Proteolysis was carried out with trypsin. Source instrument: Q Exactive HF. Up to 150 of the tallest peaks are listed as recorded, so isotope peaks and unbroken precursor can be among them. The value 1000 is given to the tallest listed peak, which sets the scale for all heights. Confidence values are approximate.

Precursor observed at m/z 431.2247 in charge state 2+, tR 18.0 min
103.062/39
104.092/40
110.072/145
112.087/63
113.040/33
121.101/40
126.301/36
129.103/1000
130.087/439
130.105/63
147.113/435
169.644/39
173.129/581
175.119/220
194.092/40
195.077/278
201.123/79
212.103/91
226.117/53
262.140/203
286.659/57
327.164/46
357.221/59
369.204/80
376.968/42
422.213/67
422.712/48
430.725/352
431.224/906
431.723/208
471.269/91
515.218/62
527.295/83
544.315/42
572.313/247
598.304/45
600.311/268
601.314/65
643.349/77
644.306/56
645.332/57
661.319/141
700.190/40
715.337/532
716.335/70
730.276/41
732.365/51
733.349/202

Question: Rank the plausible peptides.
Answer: SIRNEDK
Posterior probability: 98%

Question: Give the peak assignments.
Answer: 112.087 = immonium R-NH3 | 129.103 = y1-H2O | 130.087 = y1-NH3 | 130.105 = y1-H2O+i | 147.113 = y1 | 173.129 = a2 | 201.123 = b2 | 262.140 = y2 | 357.221 = b3 | 431.224 = precursor^2 | 431.723 = precursor^2+i | 471.269 = b4 | 515.218 = int. RNED | 572.313 = a5 | 600.311 = b5 | 601.314 = b5+i | 644.306 = y5-NH3 | 715.337 = b6 | 716.335 = b6+i

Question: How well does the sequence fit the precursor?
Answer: Theoretical m/z 431.2249; mass error -0.4 ppm.

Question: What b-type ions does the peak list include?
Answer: b2, b3, b4, b5 and b6.

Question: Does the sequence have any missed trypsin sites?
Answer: 1: after R3.